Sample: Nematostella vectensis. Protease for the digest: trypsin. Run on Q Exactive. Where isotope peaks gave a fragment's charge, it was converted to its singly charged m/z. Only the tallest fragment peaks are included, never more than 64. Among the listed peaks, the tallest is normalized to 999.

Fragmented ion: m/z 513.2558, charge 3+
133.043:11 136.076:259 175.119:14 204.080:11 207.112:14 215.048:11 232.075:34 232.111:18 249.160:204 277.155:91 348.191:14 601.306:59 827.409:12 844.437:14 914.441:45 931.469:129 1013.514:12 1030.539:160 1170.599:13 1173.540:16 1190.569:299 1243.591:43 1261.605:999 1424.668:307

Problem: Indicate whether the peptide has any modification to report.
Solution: Yes. Present: carbamidomethylation on C4.

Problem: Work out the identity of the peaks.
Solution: 175.119 = y1 +R, 601.306 = y6, 844.437 = y8 +SR, 931.469 = y9 +S, 1030.539 = y10 +V, 1190.569 = y11 +C[Carbamidomethyl], 1261.605 = y12 +A, 1424.668 = y13 +Y, 277.155 = b2 +LY, 348.191 = b3 +A, 827.409 = y8-NH3, 914.441 = y9-NH3, 1013.514 = y10-NH3, 1173.540 = y11-NH3, 1243.591 = y12-H2O, 249.160 = a2, 204.080 = internal-AC[Carbamidomethyl]-CO, 232.075 = internal-AC[Carbamidomethyl], 133.043 = immonium C(cam), 136.076 = immonium Y

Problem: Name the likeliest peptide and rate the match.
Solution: LYAC[Carbamidomethyl]VSSRPGQSGR - 99%

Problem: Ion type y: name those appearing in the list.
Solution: y1, y6, y8, y9, y10, y11, y12 and y13.

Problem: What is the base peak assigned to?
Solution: The identity of the m/z 1261.605 peak is y12: the last 12 residues (ACVSSRPGQSGR), charge 1+.

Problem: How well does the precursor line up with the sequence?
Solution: We calculate m/z 513.2562, so the error is -0.7 ppm.